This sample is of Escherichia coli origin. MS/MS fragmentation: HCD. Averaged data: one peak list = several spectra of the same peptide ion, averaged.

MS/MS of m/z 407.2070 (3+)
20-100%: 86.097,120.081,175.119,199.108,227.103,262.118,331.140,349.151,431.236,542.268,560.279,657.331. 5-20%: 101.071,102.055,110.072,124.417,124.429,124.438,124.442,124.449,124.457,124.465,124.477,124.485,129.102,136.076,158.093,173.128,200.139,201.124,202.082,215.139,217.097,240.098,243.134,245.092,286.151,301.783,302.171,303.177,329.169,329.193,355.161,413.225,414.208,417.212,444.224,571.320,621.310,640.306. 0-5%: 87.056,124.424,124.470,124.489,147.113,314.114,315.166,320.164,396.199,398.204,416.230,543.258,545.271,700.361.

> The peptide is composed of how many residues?
10 amino acid residues.

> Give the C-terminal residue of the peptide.
The residue is arginine (R).

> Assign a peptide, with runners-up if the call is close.
FNSLTPEQQR
P(correct): 99%

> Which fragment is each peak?
175.119 y_1, 303.177 y_2, 431.236 y_3, 560.279 y_4, 657.331 y_5, 329.169 y_5++, 262.118 b_2, 349.151 b_3, 158.093 y_1-NH3, 286.151 y_2-NH3, 413.225 y_3-H2O, 414.208 y_3-NH3, 542.268 y_4-H2O, 543.258 y_4-NH3, 640.306 y_5-NH3, 320.164 y_5-H2O++, 245.092 b_2-NH3, 331.140 b_3-H2O, 444.224 b_4-H2O, 545.271 b_5-H2O, 173.128 internal-SL-CO, 199.108 internal-TP, 201.124 internal-SL, 202.082 internal-NS, 215.139 internal-LT, 227.103 internal-PE, 302.171 internal-SLT, 315.166 internal-NSL, 355.161 internal-PEQ, 86.097 L/I immonium, 87.056 N immonium, 101.071 Q immonium, 102.055 E immonium, 120.081 F immonium

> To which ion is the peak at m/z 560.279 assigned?
The identity of the m/z 560.279 peak is y_4: the last 4 residues (EQQR), charge 1+.

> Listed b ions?
b2 and b3.